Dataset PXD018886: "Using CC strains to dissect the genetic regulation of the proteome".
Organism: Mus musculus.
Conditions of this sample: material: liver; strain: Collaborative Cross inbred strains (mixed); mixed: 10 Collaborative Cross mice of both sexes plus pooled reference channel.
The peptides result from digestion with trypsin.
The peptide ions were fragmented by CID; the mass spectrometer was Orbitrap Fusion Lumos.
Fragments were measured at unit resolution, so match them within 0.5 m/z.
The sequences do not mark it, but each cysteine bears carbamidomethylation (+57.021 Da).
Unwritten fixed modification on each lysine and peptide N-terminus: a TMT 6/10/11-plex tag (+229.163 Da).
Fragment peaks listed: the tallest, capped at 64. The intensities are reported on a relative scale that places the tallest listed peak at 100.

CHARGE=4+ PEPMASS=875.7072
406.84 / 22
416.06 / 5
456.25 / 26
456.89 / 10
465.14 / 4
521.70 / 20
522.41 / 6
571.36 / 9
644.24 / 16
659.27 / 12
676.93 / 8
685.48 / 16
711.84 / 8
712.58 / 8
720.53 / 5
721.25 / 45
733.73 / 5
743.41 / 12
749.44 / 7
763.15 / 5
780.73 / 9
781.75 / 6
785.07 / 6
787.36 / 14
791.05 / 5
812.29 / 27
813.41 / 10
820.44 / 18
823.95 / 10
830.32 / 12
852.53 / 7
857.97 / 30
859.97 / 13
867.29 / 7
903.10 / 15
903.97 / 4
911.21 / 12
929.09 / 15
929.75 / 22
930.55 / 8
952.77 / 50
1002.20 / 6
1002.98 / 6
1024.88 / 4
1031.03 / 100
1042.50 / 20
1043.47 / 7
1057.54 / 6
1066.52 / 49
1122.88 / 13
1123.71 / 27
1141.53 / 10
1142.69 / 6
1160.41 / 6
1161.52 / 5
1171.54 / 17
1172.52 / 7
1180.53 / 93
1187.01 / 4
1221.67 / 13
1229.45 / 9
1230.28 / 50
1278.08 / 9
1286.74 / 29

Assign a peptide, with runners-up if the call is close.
{"EVGEVSVLVNNAGVVSGHHLLECPDELIER": 0.99}

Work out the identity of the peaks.
y5 at 659.27; y9 at 1160.41; y15^2 at 903.10; y17^2 at 1002.20; y20^2 at 1122.88; y21^2 at 1180.53; y21^3 at 787.36; y22^2 at 1229.45; y23^3 at 857.97; b4 at 644.24; b5 at 743.41; b6 at 830.32; b8 at 1042.50; b9 at 1141.53; b22^3 at 823.95; b6-H2O at 812.29; y16^2 or y26^3 at 952.77; y19^2 or b28^3 at 1066.52; b6-H2O iso1 at 813.41; b8 iso1 at 1043.47; b9 iso1 at 1142.69; y9 iso1 at 1161.52

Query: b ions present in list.
b4, b5, b6, b8, b9 and b22.